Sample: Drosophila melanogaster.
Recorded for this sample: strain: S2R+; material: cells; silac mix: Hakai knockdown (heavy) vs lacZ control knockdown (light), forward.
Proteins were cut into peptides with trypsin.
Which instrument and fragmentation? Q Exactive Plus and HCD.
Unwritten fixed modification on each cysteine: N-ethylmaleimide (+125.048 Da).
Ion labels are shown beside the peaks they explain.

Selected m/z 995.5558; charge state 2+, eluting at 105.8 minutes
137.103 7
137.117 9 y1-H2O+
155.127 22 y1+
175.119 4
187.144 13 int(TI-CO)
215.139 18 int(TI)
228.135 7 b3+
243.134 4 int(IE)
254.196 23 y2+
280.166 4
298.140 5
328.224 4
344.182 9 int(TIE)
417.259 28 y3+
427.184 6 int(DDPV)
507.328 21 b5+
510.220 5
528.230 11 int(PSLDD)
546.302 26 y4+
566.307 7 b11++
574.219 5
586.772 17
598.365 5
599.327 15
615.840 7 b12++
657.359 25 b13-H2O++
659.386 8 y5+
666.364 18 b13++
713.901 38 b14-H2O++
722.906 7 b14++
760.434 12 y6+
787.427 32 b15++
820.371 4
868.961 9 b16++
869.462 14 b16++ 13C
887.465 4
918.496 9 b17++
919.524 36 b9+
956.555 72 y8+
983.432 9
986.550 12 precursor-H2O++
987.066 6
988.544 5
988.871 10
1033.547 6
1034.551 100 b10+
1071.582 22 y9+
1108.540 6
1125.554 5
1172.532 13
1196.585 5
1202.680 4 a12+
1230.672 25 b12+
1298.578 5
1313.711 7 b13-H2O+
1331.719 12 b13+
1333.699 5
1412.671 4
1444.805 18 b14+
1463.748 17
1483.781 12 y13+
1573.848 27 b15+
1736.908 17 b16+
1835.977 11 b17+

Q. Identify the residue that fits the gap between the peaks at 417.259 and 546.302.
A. The gap comes to 129.043. The residue that fits is glutamate (E), residue mass 129.043.

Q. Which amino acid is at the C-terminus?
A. That is lysine (K).

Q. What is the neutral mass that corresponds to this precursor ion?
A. That works out to 1989.097 Da: (m/z − 1.00728) × 2.

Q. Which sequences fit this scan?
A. {"GAVLR[Label:13C(6)15N(4)]PSLDDPVTIEYVK[Label:13C(6)15N(2)]": 0.99}

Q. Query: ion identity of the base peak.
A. m/z 1034.551 = b10+; the first 10 residues (GAVLRPSLDD), charge 1+.

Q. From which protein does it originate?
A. Peroxisomal multifunctional enzyme type 2 (Mfe2, Q9VXJ0), residues 257 to 274.

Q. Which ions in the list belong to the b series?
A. b3, b5, b9, b10, b11, b12, b13, b14, b15, b16 and b17.